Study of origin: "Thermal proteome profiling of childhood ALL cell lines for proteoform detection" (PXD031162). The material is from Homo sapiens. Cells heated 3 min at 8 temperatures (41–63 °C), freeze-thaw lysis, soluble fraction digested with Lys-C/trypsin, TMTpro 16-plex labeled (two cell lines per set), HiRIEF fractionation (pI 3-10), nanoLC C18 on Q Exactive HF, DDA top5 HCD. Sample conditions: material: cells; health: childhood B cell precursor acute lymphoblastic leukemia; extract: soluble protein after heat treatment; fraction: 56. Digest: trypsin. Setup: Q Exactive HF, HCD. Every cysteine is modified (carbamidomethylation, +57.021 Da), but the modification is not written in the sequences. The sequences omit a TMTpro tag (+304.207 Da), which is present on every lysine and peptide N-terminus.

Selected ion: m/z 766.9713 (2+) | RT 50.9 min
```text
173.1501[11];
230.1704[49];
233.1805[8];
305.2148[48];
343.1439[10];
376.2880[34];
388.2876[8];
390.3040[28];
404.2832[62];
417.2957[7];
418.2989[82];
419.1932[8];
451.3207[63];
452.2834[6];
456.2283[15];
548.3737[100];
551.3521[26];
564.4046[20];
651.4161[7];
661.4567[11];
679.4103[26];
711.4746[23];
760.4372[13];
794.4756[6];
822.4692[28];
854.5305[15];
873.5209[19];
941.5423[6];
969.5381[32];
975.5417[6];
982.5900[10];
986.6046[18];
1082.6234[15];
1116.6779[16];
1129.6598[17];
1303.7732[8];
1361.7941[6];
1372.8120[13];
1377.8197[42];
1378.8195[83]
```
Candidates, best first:
1. VFQE[Methyl]FIK (probable)
Formula: C62[13C]14H119N11[15N]4O17
Calculated monoisotopic mass: 1531.9259 Da
Mass error: +1.4 ppm
Share of listed intensity explained: 44%
Backbone bonds with an ion: 6 of 6
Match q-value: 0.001
Taxon: Homo sapiens
Precursor neutral mass: 1531.928 Da
Residues the ladder does not order: none
Peak assignments:
```text
173.1501[11] <unassigned>;
230.1704[49] <unassigned>;
233.1805[8] <unassigned>;
305.2148[48] <tag ion>;
343.1439[10] <unassigned>;
376.2880[34] <a1>;
388.2876[8] <unassigned>;
390.3040[28] <unassigned>;
404.2832[62] <b1>;
417.2957[7] <unassigned>;
418.2989[82] <unassigned>;
419.1932[8] <FQE[Methyl] internal>;
451.3207[63] <y1>;
452.2834[6] <unassigned>;
456.2283[15] <unassigned>;
548.3737[100] <unassigned>;
551.3521[26] <b2>;
564.4046[20] <y2>;
651.4161[7] <a3>;
661.4567[11] <unassigned>;
679.4103[26] <b3>;
711.4746[23] <y3>;
760.4372[13] <unassigned>;
794.4756[6] <a4>;
822.4692[28] <b4>;
854.5305[15] <y4>;
873.5209[19] <unassigned>;
941.5423[6] <a5>;
969.5381[32] <b5>;
975.5417[6] <unassigned>;
982.5900[10] <y5>;
986.6046[18] <unassigned>;
1082.6234[15] <b6>;
1116.6779[16] <unassigned>;
1129.6598[17] <y6>;
1303.7732[8] <unassigned>;
1361.7941[6] <unassigned>;
1372.8120[13] <unassigned>;
1377.8197[42] <unassigned>;
1378.8195[83] <unassigned>
```